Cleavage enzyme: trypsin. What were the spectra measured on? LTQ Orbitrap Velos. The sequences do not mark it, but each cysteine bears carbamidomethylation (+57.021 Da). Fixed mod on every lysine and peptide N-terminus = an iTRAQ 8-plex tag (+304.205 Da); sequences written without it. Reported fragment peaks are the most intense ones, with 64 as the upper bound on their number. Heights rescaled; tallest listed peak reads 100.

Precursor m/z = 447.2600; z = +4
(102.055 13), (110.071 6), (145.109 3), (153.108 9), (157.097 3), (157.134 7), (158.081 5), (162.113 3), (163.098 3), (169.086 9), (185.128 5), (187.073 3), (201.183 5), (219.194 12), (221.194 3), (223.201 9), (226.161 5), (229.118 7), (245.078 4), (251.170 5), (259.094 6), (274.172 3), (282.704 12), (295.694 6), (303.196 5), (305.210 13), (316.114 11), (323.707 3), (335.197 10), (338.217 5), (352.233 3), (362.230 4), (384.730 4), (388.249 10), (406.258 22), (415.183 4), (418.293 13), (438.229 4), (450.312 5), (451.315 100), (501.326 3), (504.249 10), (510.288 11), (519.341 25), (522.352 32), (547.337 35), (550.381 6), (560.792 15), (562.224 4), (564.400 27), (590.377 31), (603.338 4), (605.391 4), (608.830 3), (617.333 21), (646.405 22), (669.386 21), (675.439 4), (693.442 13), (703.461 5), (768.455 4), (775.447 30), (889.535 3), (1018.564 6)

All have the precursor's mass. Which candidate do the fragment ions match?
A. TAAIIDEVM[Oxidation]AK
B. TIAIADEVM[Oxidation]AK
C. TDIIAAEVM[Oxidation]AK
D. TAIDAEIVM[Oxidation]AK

B, TIAIADEVM[Oxidation]AK. Counting the matched b and y ions gives 10 for A, 12 for B, 10 for C and 10 for D.

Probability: 99%
Peak annotations: 102.055 Imm-E; 226.161 y1++; 303.196 y3-CH4SO++; 305.210 intact tag; 316.114 int. ADE; 335.197 y3++; 384.730 y4++; 406.258 b1; 415.183 int. ADEV; 451.315 y1; 501.326 b2-H2O; 519.341 b2; 522.352 y2; 590.377 b3; 605.391 y3-CH4SO; 669.386 y3; 703.461 b4; 768.455 y4; 1018.564 b7